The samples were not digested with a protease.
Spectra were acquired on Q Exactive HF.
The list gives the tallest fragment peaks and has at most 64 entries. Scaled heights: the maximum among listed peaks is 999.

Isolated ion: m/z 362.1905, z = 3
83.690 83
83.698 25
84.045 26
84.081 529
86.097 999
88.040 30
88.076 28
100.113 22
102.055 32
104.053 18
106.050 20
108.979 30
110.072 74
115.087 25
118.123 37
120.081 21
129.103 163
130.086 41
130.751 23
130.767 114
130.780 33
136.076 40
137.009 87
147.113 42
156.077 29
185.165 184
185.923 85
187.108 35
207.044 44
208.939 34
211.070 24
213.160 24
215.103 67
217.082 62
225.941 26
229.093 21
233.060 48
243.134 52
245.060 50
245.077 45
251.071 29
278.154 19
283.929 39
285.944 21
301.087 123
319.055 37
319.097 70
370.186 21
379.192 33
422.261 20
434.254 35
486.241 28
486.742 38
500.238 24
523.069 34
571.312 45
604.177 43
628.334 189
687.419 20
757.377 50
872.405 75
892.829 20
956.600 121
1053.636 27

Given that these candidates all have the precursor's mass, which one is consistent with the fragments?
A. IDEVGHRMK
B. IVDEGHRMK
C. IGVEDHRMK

Answer: B, IVDEGHRMK.

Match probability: 0.99
Fragment ions: immonium E-H2O 84.045 | immonium K-NH3 84.081 | immonium L/I 86.097 | immonium D 88.040 | immonium E 102.055 | immonium M 104.053 | immonium H 110.072 | y(1)-H2O 129.103 | y(1)-NH3 130.086 | y(1) 147.113 | a(2) 185.165 | int VD-CO 187.108 | b(2) 213.160 | int VD 215.103 | int DE-CO 217.082 | int DE 245.077 | y(2) 278.154 | y(6)-H2O++ 370.186 | y(6)++ 379.192 | y(3) 434.254 | y(8)++ 486.241 | y(4) 571.312 | y(5) 628.334 | y(6) 757.377 | y(7) 872.405